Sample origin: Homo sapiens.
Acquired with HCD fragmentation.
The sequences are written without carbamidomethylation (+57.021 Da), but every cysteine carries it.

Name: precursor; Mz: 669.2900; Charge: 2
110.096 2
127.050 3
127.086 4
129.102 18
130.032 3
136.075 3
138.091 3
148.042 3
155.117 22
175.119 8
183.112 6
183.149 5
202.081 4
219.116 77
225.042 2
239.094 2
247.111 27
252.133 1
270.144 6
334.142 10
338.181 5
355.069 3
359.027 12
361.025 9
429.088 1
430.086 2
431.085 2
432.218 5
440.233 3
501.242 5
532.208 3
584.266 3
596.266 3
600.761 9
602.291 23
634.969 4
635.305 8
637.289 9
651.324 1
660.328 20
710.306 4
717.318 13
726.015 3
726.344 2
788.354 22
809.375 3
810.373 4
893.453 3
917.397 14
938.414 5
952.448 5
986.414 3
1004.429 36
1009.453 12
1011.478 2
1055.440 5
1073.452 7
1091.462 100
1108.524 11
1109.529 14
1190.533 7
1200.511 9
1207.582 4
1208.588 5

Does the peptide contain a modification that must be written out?
Yes, list oxidation on M1.

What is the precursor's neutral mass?
By the relation M = (m/z − 1.00728) × 2, M is 1336.565 Da.

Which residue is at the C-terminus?
R = arginine.

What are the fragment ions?
mz,ion
175.119,y(1)
338.181,y(2)
501.242,y(3)
602.291,y(4)
717.318,y(5)
788.354,y(6)
917.397,y(7)
1004.429,y(8)
1091.462,y(9)
1190.533,y(10)
247.111,b(2)
334.142,b(3)
986.414,y(8)-H2O
1073.452,y(9)-H2O
183.112,b(2)-CH4SO
270.144,b(3)-CH4SO
532.208,b(5)-H2O
219.116,a(2)
637.289,prec-CH4SO++
136.075,immonium Y

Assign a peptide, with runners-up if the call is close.
M[Oxidation]VSSEADTYYR, 99%

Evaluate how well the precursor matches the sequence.
m/z calculated: 669.2875. Resulting error: +3.7 ppm.